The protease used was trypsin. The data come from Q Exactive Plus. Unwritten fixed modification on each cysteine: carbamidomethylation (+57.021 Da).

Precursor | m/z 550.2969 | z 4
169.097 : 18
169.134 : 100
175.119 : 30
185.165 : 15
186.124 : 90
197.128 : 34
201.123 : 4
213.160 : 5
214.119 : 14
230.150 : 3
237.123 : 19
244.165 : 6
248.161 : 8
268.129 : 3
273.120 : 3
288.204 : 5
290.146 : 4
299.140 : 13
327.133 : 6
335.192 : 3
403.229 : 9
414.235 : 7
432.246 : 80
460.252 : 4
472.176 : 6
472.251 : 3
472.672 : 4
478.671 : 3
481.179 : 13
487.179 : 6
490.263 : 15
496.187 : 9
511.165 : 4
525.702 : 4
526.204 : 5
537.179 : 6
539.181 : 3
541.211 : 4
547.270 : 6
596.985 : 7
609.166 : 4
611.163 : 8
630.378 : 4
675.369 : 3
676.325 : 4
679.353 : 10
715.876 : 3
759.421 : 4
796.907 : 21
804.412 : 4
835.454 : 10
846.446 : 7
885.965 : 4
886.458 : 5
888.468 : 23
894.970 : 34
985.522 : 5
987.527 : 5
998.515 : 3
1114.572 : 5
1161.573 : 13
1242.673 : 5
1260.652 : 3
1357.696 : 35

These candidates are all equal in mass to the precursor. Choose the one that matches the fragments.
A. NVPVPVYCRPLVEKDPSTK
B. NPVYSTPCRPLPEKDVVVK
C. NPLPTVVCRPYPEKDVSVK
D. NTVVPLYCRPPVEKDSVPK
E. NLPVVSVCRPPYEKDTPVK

A.

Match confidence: 99%
Peak assignments: a2 = 186.124, b2 = 214.119, y2-H2O = 230.150, y2 = 248.161, y3 = 335.192, y4-H2O = 414.235, y4 = 432.246, b5-NH3 = 490.263, y5 = 547.270, y15+++ = 596.985, y6 = 675.369, int PVYCR = 676.325, y13++ = 796.907, y7 = 804.412, y14++ = 846.446, y15-H2O++ = 885.965, y8-NH3 = 886.458, y15++ = 894.970